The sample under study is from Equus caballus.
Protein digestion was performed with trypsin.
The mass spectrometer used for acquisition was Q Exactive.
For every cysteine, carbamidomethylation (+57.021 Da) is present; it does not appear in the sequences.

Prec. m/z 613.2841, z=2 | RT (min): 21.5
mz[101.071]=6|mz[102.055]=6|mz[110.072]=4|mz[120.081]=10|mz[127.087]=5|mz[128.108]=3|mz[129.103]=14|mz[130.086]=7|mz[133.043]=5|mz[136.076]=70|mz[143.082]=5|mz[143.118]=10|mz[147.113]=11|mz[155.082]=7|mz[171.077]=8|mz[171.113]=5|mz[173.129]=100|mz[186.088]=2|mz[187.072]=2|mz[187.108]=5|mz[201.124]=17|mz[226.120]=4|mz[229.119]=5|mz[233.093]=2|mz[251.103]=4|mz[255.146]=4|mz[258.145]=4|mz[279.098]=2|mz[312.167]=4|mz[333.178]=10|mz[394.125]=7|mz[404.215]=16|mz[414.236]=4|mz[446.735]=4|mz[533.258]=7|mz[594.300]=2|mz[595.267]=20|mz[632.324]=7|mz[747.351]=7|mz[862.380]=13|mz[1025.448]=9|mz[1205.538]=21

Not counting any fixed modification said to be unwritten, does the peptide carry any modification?
The answer is no.

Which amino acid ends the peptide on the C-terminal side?
Lysine, written K.

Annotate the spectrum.
147.113 (y1), 333.178 (y3), 404.215 (y4), 533.258 (y5), 632.324 (y6), 747.351 (y7), 862.380 (y8), 1025.448 (y9), 201.124 (b2), 129.103 (y1-H2O), 130.086 (y1-NH3), 258.145 (y2-H2O), 173.129 (a2), 187.072 (internal GE), 229.119 (internal VE), 251.103 (internal YD-CO), 279.098 (internal YD), 394.125 (internal YDD), 102.055 (imm(E)), 136.076 (imm(Y))

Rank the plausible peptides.
1) SLYDDVEAGEK, high